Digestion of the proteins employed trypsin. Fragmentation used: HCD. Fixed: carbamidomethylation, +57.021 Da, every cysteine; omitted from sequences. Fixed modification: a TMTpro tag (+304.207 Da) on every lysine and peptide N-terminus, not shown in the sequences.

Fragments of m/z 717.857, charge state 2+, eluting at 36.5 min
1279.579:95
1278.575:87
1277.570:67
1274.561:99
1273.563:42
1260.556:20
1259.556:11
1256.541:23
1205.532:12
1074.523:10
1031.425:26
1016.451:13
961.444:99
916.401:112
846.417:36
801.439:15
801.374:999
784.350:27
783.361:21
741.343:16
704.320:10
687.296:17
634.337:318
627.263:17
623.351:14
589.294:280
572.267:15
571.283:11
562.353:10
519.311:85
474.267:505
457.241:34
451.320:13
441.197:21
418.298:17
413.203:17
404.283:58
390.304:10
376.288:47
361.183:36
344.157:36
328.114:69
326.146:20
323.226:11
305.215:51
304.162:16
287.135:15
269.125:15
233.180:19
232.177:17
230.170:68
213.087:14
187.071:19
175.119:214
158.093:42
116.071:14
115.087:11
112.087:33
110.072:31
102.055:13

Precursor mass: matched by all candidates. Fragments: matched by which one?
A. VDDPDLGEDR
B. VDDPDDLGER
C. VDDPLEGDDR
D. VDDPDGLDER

Chosen: B (VDDPDDLGER).

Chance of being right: 0.99
Interpreted peaks: 102.055: E immonium, 112.087: R-NH3 immonium, 158.093: y1-NH3, 175.119: y1, 187.071: int(GE), 213.087: int(DP), 287.135: y2-NH3, 304.162: y2, 305.215: cleaved tag, 328.114: int(DDP), 344.157: y3-NH3, 361.183: y3, 376.288: a1, 404.283: b1, 441.197: int(PDDL), 457.241: y4-NH3, 474.267: y4, 519.311: b2, 571.283: y5-H2O, 572.267: y5-NH3, 589.294: y5, 627.263: int(PDDLGE), 634.337: b3, 687.296: y6-NH3, 704.320: y6, 783.361: y7-H2O, 784.350: y7-NH3, 801.374: y7, 846.417: b5, 916.401: y8, 961.444: b6, 1031.425: y9, 1074.523: b7